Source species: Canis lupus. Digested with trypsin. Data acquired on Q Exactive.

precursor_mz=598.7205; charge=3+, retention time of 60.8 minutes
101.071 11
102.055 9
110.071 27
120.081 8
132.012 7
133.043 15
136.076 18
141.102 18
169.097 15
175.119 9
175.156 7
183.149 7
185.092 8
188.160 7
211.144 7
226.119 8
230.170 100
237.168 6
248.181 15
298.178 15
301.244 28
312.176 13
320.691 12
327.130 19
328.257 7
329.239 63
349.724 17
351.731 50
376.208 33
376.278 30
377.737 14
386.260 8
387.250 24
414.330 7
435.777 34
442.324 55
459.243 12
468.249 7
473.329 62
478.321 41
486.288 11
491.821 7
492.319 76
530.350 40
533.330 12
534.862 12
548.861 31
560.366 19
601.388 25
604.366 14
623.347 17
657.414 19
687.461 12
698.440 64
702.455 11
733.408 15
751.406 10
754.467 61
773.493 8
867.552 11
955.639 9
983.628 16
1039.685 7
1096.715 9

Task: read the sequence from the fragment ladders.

The 3+ precursor at m/z 598.7205 corresponds to a neutral mass of 1793.140 Da.

The y series is read from the C-terminus and starts from water plus a proton (19.018):
y1 376.278: +357.260 = K(+229.16)
y2 473.329: +97.051 = P
y3 530.350: +57.021 = G
y4 601.388: +71.038 = A
y5 698.440: +97.052 = P
Subtract the last y ion from the whole peptide (MH+): 1095.71 = unidentified residues

b-ion ladder, read starting at the N-terminus, from a single proton (1.007):
b2 702.455: +701.448 = possibly D + K(+229.16), after taking off the terminal +229.16
b3 773.493: +71.038 = A
b5 983.628: +210.135 = possibly L/I + P
b6 1096.715: +113.087 = L/I

So far the sequence reads [gap 701.448]A[gap 210.135]LPAGPK(tmt), with masses in place of the unread parts. Leu and Ile weigh the same, so both are written L.

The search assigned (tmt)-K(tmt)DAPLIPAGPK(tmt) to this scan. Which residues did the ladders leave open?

The gap of 701.448 is (tmt)-K(tmt)D, calculated 701.448.
The gap of 210.135 is PL, calculated 210.137.
The whole peptide comes to 1793.138 Da, against 1793.140 measured.

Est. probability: 99%
Peak annotations: 230.170: intact tag, 492.319: b5++, 698.440: y5, 473.329: y2, 351.731: b2++, 530.350: y3, 435.777: b4++, 548.861: b6++, 376.278: y1, 601.388: y4, 387.250: b3++, 349.724: y5++, 983.628: b5, 604.366: y10++, 702.455: b2, 955.639: a5, 1096.715: b6, 226.119: internal-PAG, 773.493: b3, 237.168: y2++